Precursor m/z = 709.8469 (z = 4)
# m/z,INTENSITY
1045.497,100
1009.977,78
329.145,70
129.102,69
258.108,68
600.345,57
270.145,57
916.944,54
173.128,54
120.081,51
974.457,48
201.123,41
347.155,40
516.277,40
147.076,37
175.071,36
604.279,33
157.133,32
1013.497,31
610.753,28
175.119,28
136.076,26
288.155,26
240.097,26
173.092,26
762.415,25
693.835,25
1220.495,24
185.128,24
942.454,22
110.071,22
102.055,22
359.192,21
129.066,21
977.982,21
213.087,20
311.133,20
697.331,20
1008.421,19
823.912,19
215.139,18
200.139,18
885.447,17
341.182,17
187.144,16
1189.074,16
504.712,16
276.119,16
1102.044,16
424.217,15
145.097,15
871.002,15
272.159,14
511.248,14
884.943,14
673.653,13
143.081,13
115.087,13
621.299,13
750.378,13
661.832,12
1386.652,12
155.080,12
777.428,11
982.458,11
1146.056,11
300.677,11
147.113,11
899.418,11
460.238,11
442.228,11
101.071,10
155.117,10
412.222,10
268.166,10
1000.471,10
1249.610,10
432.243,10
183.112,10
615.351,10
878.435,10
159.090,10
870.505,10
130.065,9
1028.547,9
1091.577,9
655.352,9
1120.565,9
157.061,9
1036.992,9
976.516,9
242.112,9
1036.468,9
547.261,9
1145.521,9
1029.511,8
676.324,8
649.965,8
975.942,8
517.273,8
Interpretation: SSTAISSIAADGEFLHELEEKM(ox)EVAR
Posterior probability: 99%
PTMs: oxidation on M22; Formula: C120H194N32O45S; Monoisotopic mass: 2835.3597 Da; Bond coverage: 17 of 25; Protein: Nuclear pore complex protein Nup155 (NUP155, O75694); Location: 1127-1152; Organism: Homo sapiens; Residues the ladder does not order: G12-E13, L18-E19, E20-K21, M22-A25
Marked peaks:
1045.497	y18^2
1009.977	y17^2
329.145	b4-18
258.108	b3-18
270.145	internal-ISS-18
916.944	y15^2
173.128	internal-IS-28
120.081	immonium F
974.457	y16^2
201.123	internal-IS
347.155	b4
147.076	a2
175.071	b2
604.279	y5-17
157.133	internal-AI-28
1013.497	y18-64^2
175.119	y1
288.155	internal-ISS
173.092	internal-TA
693.835	y11^2
185.128	internal-AI
942.454	y16-64^2
110.071	immonium H
102.055	immonium E
359.192	internal-AISS
977.982	y17-64^2
697.331	y18^3
823.912	y13^2
885.447	y15-64^2 M+1
1189.074	y21^2
276.119	b3
1102.044	y19^2
145.097	internal-TA-28
272.159	internal-AIS
884.943	y15-64^2
673.653	y17^3
143.081	internal-AA
115.087	internal-AA-28
621.299	y5
750.378	y12^2
661.832	y11-64^2
1386.652	y11
155.080	internal-TA-18
460.238	b5
442.228	b5-18
1249.610	y10
432.243	a5
183.112	internal-IS-18
878.435	y7
1120.565	y9
157.061	b2-18

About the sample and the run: The analysed material came from Homo sapiens. The sample: material: ejaculated spermatozoa. Proteolytic enzyme: trypsin. Fragmentation method: HCD.